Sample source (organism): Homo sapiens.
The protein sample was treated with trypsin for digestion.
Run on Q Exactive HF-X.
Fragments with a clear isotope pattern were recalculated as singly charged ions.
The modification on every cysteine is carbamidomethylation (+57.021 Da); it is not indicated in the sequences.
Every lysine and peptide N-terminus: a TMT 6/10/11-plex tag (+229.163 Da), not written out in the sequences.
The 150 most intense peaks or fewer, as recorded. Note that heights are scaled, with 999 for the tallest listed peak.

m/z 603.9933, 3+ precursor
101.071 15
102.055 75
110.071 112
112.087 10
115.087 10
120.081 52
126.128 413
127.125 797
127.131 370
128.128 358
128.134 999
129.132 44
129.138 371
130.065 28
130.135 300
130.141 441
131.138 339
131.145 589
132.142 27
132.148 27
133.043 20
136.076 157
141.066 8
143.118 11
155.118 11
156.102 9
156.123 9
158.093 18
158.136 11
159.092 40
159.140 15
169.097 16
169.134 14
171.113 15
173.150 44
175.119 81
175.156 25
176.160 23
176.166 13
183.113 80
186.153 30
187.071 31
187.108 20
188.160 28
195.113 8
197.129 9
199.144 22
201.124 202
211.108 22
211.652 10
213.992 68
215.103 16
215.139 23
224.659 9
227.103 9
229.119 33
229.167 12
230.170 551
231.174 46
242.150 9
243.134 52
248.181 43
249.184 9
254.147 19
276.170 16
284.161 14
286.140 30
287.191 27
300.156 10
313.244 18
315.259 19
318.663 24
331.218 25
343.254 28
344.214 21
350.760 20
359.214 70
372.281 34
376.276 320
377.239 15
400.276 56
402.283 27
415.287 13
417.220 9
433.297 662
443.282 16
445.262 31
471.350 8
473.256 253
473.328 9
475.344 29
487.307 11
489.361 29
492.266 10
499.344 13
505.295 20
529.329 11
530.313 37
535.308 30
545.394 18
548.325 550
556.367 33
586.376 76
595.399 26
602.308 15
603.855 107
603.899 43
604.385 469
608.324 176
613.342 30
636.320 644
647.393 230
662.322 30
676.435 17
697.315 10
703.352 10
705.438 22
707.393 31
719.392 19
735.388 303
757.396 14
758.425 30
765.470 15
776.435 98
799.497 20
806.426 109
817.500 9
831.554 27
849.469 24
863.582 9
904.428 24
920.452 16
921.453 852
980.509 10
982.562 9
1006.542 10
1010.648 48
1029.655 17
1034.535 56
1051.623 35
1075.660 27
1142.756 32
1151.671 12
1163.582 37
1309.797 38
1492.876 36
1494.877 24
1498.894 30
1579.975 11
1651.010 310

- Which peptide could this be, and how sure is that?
  ENYVADIEVDGK
How sure: 99%

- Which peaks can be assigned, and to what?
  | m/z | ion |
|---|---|
| 376.276 | y1 |
| 433.297 | y2 |
| 548.325 | y3 |
| 647.393 | y4 |
| 776.435 | y5 |
| 445.262 | y6++ |
| 359.214 | b1 |
| 473.256 | b2 |
| 636.320 | b3 |
| 735.388 | b4 |
| 806.426 | b5 |
| 921.453 | b6 |
| 1034.535 | b7 |
| 1163.582 | b8 |
| 415.287 | y2-H2O |
| 530.313 | y3-H2O |
| 758.425 | y5-H2O |
| 904.428 | b6-NH3 |
| 331.218 | a1 |
| 608.324 | a3 |
| 707.393 | a4 |
| 1006.542 | a7 |
| 143.118 | int. VA-CO |
| 171.113 | int. VA |
| 187.071 | int. AD |
| 187.108 | int. VD-CO |
| 201.124 | int. DI-CO |
| 215.103 | int. VD |
| 215.139 | int. IE-CO |
| 229.119 | int. DI |
| 243.134 | int. IE |
| 286.140 | int. VAD |
| 300.156 | int. ADI |
| 102.055 | E immonium |
| 136.076 | Y immonium |
| 230.170 | whole tag |
| 126.128 | reporter ion |
| 127.125 | reporter ion |
| 127.131 | reporter ion |
| 128.128 | reporter ion |
| 128.134 | reporter ion |
| 129.132 | reporter ion |
| 129.138 | reporter ion |
| 130.135 | reporter ion |
| 130.141 | reporter ion |
| 131.138 | reporter ion |
| 131.145 | reporter ion |
| 132.142 | reporter ion M+1 |
| 132.148 | reporter ion M+1 |
| 231.174 | whole tag M+1 |

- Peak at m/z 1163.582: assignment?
  Ion: b8. m/z: 1163.582. Corresponds to the first 8 residues (ENYVADIE), charge 1+.

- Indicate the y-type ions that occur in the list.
  y1, y2, y3, y4, y5 and y6.

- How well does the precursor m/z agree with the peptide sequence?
  The expected m/z is 603.9927, making the error +1.0 ppm.

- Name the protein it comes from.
  Transforming protein RhoA (RHOA, P61586), residues 40 to 51; it is shared, with other genes numbering 1.